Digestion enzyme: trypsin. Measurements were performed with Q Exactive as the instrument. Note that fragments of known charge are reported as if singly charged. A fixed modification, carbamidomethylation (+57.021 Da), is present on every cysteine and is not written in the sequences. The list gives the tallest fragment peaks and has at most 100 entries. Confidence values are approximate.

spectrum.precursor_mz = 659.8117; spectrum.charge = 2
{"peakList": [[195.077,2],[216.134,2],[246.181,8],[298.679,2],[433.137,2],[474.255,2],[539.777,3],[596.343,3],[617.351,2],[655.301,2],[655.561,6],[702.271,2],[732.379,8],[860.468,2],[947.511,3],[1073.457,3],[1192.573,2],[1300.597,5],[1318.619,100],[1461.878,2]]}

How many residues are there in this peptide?
11 amino acid residues.

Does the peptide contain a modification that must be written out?
Yes: cyclisation to pyroglutamate on the N-terminus.

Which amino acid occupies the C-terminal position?
K, that is, lysine.

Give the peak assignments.
246.18 y2, 474.26 y8++, 539.78 y9++, 617.35 y5, 702.27 b6, 732.38 y6, 860.47 y7, 947.51 y8, 1073.46 b9, 1318.62 parent

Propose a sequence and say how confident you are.
[Gln->pyro-Glu]-QEMSKDLEEVK - very strong, 99%

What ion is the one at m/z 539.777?
m/z 539.777 is identified as y9++, representing the last 9 residues (MSKDLEEVK), charge 2+.

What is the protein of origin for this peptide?
Apolipoprotein A-I (APOA1, P02647), residues 108 to 118.